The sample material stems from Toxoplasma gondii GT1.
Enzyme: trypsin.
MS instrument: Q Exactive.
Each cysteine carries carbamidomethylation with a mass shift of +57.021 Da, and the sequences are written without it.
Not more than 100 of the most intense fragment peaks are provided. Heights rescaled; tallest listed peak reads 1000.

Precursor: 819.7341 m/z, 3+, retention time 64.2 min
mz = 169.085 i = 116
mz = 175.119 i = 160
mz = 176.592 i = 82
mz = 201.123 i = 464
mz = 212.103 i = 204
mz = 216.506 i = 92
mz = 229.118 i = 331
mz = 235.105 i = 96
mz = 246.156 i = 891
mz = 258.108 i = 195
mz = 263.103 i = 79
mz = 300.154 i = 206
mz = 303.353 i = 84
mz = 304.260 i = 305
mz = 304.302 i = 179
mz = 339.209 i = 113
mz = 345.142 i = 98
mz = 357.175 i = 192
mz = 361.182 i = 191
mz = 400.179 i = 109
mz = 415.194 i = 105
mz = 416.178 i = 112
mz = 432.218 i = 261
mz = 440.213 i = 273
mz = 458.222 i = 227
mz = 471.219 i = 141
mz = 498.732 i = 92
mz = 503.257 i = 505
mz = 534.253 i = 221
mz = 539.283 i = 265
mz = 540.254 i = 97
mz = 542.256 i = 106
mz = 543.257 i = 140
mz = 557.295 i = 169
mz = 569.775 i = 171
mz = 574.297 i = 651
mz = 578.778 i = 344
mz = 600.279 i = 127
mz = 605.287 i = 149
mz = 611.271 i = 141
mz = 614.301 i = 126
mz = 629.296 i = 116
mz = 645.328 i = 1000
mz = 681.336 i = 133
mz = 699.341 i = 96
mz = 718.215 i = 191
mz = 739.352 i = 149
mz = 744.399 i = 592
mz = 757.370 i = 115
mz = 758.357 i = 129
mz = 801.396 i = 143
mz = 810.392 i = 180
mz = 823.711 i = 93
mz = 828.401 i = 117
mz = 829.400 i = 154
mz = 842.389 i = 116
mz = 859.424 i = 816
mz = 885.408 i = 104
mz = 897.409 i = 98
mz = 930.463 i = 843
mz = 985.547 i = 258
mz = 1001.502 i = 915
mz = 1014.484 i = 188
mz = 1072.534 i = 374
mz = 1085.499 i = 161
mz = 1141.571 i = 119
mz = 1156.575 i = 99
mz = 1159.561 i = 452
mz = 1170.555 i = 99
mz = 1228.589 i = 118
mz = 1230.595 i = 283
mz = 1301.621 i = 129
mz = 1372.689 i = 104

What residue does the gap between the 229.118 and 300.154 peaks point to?
Delta = 71.036; match: alanine (A) (residue mass 71.037).

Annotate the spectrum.
y1: 175.119
y2: 246.156
y3: 361.182
y4: 432.218
y5: 503.257
y6: 574.297
y7: 645.328
y8: 744.399
y9: 859.424
y10: 930.463
y11: 1001.502
y12: 1072.534
y13: 1159.561
y14: 1230.595
y16: 1372.689
b2: 229.118
b3: 300.154
b4: 357.175
b5: 458.222
b6: 557.295
b8: 757.370
b9: 828.401
b11: 1014.484
b12: 1085.499
y4-NH3: 415.194
y9-NH3: 842.389
y13-H2O: 1141.571
b5-H2O: 440.213
b6-H2O: 539.283
b8-H2O: 739.352
b9-H2O: 810.392
a2: 201.123
internal AGE: 258.108

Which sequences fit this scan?
DLAGTVEAAGEAAAASAAADVAAAADAR, probability 99%

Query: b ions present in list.
b2, b3, b4, b5, b6, b8, b9, b11 and b12.

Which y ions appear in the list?
y1, y2, y3, y4, y5, y6, y7, y8, y9, y10, y11, y12, y13, y14 and y16.

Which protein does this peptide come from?
PLU-1 family protein (TGGT1_253750, S7ULT6), residues 1847 to 1874.

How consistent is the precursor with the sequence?
The calculated m/z equals 819.7333; accordingly, the error equals +1.0 ppm.